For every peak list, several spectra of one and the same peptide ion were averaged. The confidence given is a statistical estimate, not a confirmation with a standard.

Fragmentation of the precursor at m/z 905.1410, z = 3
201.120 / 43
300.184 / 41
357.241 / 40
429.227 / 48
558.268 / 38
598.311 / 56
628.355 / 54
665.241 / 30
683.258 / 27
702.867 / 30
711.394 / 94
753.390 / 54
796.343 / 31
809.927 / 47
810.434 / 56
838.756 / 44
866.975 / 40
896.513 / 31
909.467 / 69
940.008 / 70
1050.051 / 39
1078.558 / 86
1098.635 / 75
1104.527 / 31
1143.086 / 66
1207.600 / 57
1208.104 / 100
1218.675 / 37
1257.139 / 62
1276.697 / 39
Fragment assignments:
* 1208.104 = y22^2 isotope
* 1078.558 = y20^2
* 940.008 = y17^2
* 909.467 = y8
* 1143.086 = y21^2
* 1257.139 = y23^2
* 1207.600 = y22^2
* 810.434 = y15^2 isotope
* 753.390 = y14^2
* 429.227 = b4
* 809.927 = y15^2
* 201.120 = b2
* 300.184 = b3
* 357.241 = y3
* 1050.051 = y19^2
* 558.268 = b5
* 1218.675 = y11
* 702.867 = y13^2
Proposed peptide: SIVEEGGYFILTEGPLVQEAHSLPK - 0.98
Modified residues: none
Monoisotopic mass: 2712.4010 Da
Share of listed intensity explained: 64%

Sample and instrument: Species of origin: Zea mays. Fragmentation technique: CID.